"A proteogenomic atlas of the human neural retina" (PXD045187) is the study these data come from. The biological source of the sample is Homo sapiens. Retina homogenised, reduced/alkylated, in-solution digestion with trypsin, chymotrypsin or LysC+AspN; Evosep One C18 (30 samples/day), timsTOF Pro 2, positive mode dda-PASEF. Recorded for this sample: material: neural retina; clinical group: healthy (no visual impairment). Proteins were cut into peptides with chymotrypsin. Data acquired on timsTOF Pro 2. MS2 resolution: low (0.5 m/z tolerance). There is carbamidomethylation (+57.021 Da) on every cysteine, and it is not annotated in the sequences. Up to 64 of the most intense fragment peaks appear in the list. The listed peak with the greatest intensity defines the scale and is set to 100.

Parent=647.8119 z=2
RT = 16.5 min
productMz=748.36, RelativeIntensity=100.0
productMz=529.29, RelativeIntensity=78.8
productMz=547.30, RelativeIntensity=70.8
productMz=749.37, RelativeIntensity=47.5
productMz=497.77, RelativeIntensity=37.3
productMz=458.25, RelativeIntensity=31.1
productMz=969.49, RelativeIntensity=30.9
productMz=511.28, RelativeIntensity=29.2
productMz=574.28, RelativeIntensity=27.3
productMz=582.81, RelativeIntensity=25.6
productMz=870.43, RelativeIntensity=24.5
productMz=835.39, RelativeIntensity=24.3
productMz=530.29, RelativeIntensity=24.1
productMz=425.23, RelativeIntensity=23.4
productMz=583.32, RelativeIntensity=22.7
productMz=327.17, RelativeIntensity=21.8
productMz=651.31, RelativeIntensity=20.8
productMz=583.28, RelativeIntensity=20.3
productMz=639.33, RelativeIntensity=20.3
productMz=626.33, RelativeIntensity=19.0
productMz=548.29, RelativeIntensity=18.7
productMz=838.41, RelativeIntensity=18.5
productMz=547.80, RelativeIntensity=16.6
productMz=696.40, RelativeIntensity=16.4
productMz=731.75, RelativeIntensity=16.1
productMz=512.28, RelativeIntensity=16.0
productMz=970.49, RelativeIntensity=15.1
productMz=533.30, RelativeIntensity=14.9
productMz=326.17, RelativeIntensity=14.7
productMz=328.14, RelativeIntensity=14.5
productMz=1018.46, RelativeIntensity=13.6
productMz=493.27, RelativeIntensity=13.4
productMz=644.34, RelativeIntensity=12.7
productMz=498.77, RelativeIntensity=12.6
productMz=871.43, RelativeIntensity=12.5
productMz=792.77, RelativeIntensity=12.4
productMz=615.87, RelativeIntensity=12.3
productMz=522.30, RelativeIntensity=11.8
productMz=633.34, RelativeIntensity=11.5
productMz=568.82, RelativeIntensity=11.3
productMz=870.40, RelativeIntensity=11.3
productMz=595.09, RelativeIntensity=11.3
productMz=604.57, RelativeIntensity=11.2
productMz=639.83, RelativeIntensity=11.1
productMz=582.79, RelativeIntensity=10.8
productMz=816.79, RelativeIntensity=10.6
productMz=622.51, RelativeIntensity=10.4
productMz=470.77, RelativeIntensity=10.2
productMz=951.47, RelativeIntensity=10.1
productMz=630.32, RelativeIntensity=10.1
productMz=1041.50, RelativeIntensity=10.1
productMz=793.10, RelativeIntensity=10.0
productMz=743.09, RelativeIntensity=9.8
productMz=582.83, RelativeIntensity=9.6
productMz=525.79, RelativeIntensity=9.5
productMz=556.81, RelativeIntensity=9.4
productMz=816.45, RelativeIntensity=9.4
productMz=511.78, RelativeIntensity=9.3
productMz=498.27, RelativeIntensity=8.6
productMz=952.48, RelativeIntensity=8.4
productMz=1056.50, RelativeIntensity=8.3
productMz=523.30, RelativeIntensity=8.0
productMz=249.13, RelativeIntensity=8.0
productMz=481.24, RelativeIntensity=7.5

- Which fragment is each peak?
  {"y3": 326.17, "y4": 425.23, "y6": 651.31, "y7": 748.36, "y8": 835.39, "y11^2": 583.32, "b5": 547.30, "b6": 644.34, "b8": 870.43, "b9": 969.49, "b10": 1056.50, "y6-H2O": 633.34, "b5-H2O": 529.29, "b6-H2O": 626.33, "b9-H2O": 951.47, "y7 isotope": 749.37, "b8 isotope": 871.43, "b9 isotope": 970.49}

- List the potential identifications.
  EKTTSPPEVSGY
Confidence: near certain